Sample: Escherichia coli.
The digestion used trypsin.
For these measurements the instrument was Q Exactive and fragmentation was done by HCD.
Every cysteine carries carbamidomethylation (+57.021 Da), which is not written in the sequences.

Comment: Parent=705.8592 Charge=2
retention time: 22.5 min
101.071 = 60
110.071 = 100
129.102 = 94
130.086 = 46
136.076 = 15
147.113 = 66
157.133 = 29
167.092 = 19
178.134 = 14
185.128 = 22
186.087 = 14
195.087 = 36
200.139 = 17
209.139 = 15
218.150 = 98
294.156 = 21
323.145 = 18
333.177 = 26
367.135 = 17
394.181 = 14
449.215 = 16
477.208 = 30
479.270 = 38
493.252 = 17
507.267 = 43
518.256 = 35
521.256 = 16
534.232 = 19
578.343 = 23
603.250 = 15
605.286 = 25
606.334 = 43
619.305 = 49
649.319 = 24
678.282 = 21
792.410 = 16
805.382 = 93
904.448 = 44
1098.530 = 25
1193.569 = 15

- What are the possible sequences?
  IAQGHVWTGQDAK
Probability: 0.99

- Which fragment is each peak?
  H immonium (110.071), y2 (218.150), y1-H2O (129.102), y7 (805.382), y1 (147.113), Q immonium (101.071), y6 (619.305), y1-NH3 (130.086), y8 (904.448), b5 (507.267), b6 (606.334), a5 (479.270), internal GH (195.087), y5 (518.256), a2 (157.133), y3 (333.177), y10 (1098.530), y11-NH3^2+ (605.286), y12^2+ (649.319), a6 (578.343), b2 (185.128), internal GHV (294.156), internal GH-CO (167.092), internal QGH (323.145), y2-H2O (200.139), y9^2+ (521.256), b7 (792.410), b11 (1193.569), internal AQGH (394.181), internal QG (186.087)

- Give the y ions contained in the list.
  y1, y2, y3, y5, y6, y7, y8, y9, y10 and y12.

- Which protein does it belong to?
  Protease 4 (sppA, P08395), residues 506 to 518.

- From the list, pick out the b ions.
  b2, b5, b6, b7 and b11.

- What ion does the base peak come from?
  m/z 110.071, ion H immonium, the immonium ion of histidine.